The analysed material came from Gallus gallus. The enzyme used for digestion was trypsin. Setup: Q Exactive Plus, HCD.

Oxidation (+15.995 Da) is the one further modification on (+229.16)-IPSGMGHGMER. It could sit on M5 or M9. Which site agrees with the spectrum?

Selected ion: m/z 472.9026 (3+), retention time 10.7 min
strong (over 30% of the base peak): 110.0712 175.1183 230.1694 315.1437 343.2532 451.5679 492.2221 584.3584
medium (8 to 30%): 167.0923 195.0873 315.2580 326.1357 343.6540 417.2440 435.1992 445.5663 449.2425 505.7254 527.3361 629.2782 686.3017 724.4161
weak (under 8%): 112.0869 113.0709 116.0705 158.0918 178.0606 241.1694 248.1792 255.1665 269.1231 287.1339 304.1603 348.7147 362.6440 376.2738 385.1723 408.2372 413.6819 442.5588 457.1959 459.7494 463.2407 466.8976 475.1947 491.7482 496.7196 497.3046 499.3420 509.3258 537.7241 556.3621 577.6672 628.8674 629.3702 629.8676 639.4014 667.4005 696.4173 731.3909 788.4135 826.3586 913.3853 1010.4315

Modification site M5, peptide (+229.16)-IPSGM(+15.99)GHGMER. There is a fit between y(5)^2+ at 315.1437, y(4) at 492.2221 and y(6) at 686.3017 and M5, and none between y(5)^2+ at 315.1437, y(4) at 492.2221 and y(6) at 686.3017 and M9.

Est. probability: 99%
Ion assignments:
m/z 175.1183: y(1)
m/z 304.1603: y(2)
m/z 435.1992: y(3)
m/z 492.2221: y(4)
m/z 629.2782: y(5)
m/z 315.1437: y(5)^2+
m/z 686.3017: y(6)
m/z 343.6540: y(6)^2+
m/z 537.7241: y(10)^2+
m/z 343.2532: b(1)
m/z 527.3361: b(3)
m/z 584.3584: b(4)
m/z 731.3909: b(5)
m/z 788.4135: b(6)
m/z 463.2407: b(7)^2+
m/z 491.7482: b(8)^2+
m/z 158.0918: y(1)-NH3
m/z 287.1339: y(2)-NH3
m/z 475.1947: y(4)-NH3
m/z 826.3586: y(8)-CH4SO
m/z 913.3853: y(9)-CH4SO
m/z 505.7254: y(10)-CH4SO^2+
m/z 509.3258: b(3)-H2O
m/z 724.4161: b(6)-CH4SO
m/z 315.2580: a(1)
m/z 499.3420: a(3)
m/z 556.3621: a(4)
m/z 451.5679: p-CH4SO^3+
m/z 466.8976: p-H2O^3+
m/z 167.0923: GH-CO internal
m/z 195.0873: GH internal
m/z 110.0712: immonium H
m/z 112.0869: immonium R-NH3
m/z 230.1694: intact tag